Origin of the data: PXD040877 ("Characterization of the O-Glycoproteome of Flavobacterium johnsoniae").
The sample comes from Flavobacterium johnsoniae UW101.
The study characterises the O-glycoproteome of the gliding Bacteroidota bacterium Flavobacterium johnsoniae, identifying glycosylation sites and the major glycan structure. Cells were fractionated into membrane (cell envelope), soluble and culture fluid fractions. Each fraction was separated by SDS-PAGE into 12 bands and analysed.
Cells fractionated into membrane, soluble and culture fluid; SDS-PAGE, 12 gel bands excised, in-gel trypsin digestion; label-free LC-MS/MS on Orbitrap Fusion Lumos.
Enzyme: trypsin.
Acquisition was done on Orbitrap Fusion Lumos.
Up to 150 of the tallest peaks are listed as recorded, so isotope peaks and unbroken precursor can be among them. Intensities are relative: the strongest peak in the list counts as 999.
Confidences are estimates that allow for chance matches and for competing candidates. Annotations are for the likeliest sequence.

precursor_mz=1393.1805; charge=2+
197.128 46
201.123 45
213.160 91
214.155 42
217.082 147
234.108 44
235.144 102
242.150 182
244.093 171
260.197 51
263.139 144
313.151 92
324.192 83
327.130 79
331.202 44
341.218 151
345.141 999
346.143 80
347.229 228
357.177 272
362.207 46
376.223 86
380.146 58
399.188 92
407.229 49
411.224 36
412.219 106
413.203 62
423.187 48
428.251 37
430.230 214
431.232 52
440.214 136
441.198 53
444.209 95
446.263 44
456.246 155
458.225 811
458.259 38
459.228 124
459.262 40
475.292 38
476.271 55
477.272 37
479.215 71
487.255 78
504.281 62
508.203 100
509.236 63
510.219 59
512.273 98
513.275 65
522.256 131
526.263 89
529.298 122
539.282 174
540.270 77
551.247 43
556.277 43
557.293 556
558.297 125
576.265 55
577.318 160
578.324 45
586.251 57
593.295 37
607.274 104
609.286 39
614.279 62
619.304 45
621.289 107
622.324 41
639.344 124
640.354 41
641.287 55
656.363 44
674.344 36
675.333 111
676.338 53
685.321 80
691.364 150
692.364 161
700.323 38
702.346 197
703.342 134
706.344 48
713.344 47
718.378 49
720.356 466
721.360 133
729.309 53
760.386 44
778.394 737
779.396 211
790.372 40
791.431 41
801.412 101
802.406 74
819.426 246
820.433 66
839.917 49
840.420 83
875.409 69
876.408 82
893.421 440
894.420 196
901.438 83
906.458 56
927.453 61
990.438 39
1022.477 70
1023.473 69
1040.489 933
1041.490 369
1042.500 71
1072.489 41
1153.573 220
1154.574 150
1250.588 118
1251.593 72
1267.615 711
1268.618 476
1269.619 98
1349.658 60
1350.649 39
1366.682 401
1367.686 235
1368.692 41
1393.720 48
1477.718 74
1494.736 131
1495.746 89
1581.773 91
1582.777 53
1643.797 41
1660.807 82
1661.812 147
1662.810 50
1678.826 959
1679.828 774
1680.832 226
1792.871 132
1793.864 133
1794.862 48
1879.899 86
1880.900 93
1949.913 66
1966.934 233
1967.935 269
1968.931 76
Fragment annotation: {"201.123": "int(SL)", "213.160": "int(LV)", "214.155": "int(QL-CO)", "217.082": "b2", "235.144": "int(VY-CO)", "242.150": "int(QL)", "244.093": "int(DQ)", "260.197": "y2", "263.139": "int(VY)", "313.151": "int(PSQ)", "327.130": "b3-H2O", "341.218": "int(QLV)", "345.141": "b3", "346.143": "b3+i", "347.229": "y3", "357.177": "int(DQL)", "362.207": "int(VYV)", "376.223": "int(LVY)", "412.219": "int(PSQV)", "430.230": "a4", "431.232": "a4+i", "440.214": "b4-H2O", "441.198": "b4-NH3", "456.246": "int(DQLV)", "458.225": "b4", "458.259": "y4-H2O", "459.228": "b4+i", "475.292": "int(LVYV)", "476.271": "y4", "477.272": "y4+i", "504.281": "int(QLVY)", "526.263": "int(PSQVN)", "529.298": "a5", "539.282": "b5-H2O", "540.270": "b5-NH3", "557.293": "b5", "558.297": "b5+i", "577.318": "y5", "578.324": "y5+i", "639.344": "int(PSQVNI)", "675.333": "y12-NH3^2", "691.364": "y6", "692.364": "a6", "702.346": "b6-H2O", "720.356": "b6", "721.360": "b6+i", "760.386": "y7-H2O", "778.394": "y7", "779.396": "y7+i", "791.431": "a7", "801.412": "b7-H2O", "819.426": "b7", "820.433": "b7+i", "839.917": "y15^2", "840.420": "y15^2+i", "875.409": "y8-H2O", "893.421": "y8", "894.420": "y8+i", "906.458": "b8", "1022.477": "y9-H2O", "1023.473": "y9-H2O+i", "1040.489": "y9", "1041.490": "y9+i", "1042.500": "y9+2i", "1153.573": "y10", "1154.574": "y10+i", "1250.588": "y11-NH3", "1251.593": "y11-NH3+i", "1267.615": "y11", "1268.618": "y11+i", "1269.619": "y11+2i", "1349.658": "y12-NH3", "1366.682": "y12", "1367.686": "y12+i", "1368.692": "y12+2i", "1477.718": "y13-NH3", "1494.736": "y13", "1495.746": "y13+i", "1581.773": "y14", "1582.777": "y14+i", "1660.807": "y15-H2O", "1661.812": "y15-NH3", "1662.810": "y15-NH3+i", "1678.826": "y15", "1679.828": "y15+i", "1680.832": "y15+2i", "1792.871": "y16", "1793.864": "y16+i", "1794.862": "y16+2i", "1879.899": "y17", "1880.900": "y17+i", "1949.913": "y18-NH3", "1966.934": "y18", "1967.935": "y18+i", "1968.931": "y18+2i"}
Rank 1: TDQLVYVSSNPSQVNIFDSNTESLK
Confidence: high
Chemical formula: C120H189N31O45
Error: +0.4 ppm
Explained intensity: 84%
Bond coverage: 22 of 24
Organism: Flavobacterium johnsoniae
Neutral mass: 2784.346 Da
Order not fixed by the main ion series: T1-D2, L24-K25